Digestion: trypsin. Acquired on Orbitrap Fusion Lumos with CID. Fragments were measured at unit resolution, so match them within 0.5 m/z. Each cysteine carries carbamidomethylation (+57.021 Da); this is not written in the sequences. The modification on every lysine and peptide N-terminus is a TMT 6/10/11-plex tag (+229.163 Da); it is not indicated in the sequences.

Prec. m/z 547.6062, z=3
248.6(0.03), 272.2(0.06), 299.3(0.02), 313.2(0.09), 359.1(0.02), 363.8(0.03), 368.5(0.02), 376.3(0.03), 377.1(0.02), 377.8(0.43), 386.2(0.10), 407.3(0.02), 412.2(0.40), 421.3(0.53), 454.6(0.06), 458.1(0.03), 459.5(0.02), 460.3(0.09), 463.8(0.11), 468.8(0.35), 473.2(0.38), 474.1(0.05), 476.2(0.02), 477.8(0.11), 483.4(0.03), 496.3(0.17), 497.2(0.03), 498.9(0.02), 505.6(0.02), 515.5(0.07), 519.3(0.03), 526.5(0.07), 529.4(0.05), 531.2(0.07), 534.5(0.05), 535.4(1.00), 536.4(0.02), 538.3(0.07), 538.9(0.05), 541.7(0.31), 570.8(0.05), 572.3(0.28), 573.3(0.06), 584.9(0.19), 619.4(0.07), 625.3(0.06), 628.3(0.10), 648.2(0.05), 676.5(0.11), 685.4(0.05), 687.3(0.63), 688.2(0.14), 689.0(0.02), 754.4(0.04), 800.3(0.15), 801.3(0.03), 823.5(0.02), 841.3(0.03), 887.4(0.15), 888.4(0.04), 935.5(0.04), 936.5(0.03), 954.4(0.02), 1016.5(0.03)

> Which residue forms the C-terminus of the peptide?
Arginine [R].

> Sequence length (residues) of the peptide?
Its length is 12 residues.

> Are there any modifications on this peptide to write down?
No, none.

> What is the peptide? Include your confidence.
EHEESLDVSNPR
Est. probability: 99%

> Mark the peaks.
248.6 = b2++, 272.2 = y2, 313.2 = b3++, 359.1 = b1, 377.8 = b4++, 386.2 = y3, 421.3 = b5++, 468.8 = b6-H2O++, 473.2 = y4, 474.1 = y4 isotope, 477.8 = b6++, 496.3 = b2, 497.2 = b2 isotope, 535.4 = b7++, 541.7 = p-H2O+++, 572.3 = y5, 584.9 = b8++, 625.3 = b3, 628.3 = b9++, 676.5 = b10-H2O++, 685.4 = b10++, 687.3 = y6, 688.2 = y6 isotope, 754.4 = b4, 800.3 = y7, 801.3 = y7 isotope, 841.3 = b5, 887.4 = y8, 888.4 = y8 isotope, 954.4 = b6, 1016.5 = y9

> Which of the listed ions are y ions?
y2, y3, y4, y5, y6, y7, y8 and y9.

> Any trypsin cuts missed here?
No missed cleavages.

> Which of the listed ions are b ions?
b1, b2, b3, b4, b5, b6, b7, b8, b9 and b10.

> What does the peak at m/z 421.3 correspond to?
Peak at m/z 421.3, assigned b5++: the first 5 residues (EHEES), charge 2+.